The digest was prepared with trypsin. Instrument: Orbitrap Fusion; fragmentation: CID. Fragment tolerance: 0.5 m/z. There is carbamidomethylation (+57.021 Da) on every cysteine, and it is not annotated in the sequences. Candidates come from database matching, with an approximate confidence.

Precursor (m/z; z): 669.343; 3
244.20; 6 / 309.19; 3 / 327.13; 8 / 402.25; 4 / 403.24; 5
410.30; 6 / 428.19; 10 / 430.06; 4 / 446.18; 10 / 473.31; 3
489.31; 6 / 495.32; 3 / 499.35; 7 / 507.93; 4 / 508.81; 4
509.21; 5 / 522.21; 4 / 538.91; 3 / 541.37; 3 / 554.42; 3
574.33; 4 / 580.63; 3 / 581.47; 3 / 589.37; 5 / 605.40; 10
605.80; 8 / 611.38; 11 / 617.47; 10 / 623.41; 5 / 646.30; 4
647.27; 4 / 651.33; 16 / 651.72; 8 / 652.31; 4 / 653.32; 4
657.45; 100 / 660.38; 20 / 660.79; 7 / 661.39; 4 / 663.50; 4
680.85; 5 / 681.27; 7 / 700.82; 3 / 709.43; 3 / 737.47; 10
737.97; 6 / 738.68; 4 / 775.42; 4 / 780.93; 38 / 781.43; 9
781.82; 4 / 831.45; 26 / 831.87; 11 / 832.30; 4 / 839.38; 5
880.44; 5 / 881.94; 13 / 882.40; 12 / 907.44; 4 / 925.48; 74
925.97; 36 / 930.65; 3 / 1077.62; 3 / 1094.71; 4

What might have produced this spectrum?
GVSTTSLDNDIKWPFTPK
Confidence: secure
Lower-ranked matches: none

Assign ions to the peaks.
589.37	y5
775.42	y6 +W
623.41	y10(2+)
680.85	y11(2+) +D
737.47	y12(2+) +L
780.93	y13(2+) +S
925.48	y16(2+) +STT
617.47	y16(3+)
446.18	b5
646.30	b7 +SL
709.43	b13(2+)
930.65	b17(2+)
428.19	b5-H2O
831.45	y14(2+) or b15(2+)
881.94	b16(2+) or y15(2+)

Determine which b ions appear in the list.
b5, b7, b13 and b17.